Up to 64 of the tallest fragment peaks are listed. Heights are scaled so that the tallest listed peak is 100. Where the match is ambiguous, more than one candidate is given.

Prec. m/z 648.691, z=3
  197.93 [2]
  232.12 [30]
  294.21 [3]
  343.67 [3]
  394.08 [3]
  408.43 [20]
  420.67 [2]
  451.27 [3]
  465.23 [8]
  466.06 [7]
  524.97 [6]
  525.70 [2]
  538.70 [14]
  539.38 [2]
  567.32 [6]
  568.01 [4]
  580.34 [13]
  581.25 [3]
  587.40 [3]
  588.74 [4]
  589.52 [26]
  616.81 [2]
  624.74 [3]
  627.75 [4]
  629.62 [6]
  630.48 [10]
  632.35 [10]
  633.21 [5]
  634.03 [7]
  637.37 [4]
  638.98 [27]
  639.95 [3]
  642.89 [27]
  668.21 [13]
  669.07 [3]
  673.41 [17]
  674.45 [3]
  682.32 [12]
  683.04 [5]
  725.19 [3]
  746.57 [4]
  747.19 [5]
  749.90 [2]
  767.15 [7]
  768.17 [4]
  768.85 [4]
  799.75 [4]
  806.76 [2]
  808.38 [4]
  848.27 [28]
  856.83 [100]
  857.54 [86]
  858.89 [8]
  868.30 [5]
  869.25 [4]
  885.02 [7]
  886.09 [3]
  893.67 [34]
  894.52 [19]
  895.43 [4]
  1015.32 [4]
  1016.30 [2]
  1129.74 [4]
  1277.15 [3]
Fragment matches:
y2	232.12
b1 2+	294.21
b3 2+	408.43
b4 2+	465.23
b5 2+	538.70
b6-H2O 2+	580.34
b1	587.40
b6 2+	589.52
b7 2+	638.98
p-H2O 3+	642.89
y6	668.21
y6 isotope	669.07
b8-H2O 2+	673.41
b8 2+	682.32
b11-H2O 2+ or b11-NH3 2+	848.27
b11 2+	856.83
y8	868.30
y8 isotope	869.25
y9	1015.32
y9 isotope	1016.30
Putative peptide: [+229.1629]-K[+229.1629]VENFTVSFSDGR (confident)
Modified residues: a TMT 6/10/11-plex tag on the N-terminus and a TMT 6/10/11-plex tag on K1; Share of listed intensity explained: 53%; Bond coverage: 8 of 12; From protein: Abnormal spindle-like microcephaly-associated protein (ASPM, Q8IZT6); Position in protein: 1130-1142; Taxon: Homo sapiens

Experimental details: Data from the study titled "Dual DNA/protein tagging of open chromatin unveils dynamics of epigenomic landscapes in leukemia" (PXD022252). organism=Homo sapiens. The study introduces iDAPT, a combined transposase/peroxidase method that tags DNA and proteins at accessible chromatin, and uses iDAPT-MS to identify proteins bound to open chromatin. It was applied to human leukemia cell lines, including granulocytic differentiation of acute promyelocytic leukemia cells. Conditions are multiplexed by TMT labelling within each run. Sample conditions: material: nuclear lysate; extract: streptavidin enrichment of biotin-tagged chromatin proteins. Protease used: trypsin. How were the spectra acquired? On LTQ Orbitrap, using CID. Fragments were measured at unit resolution, so match them within 0.5 m/z.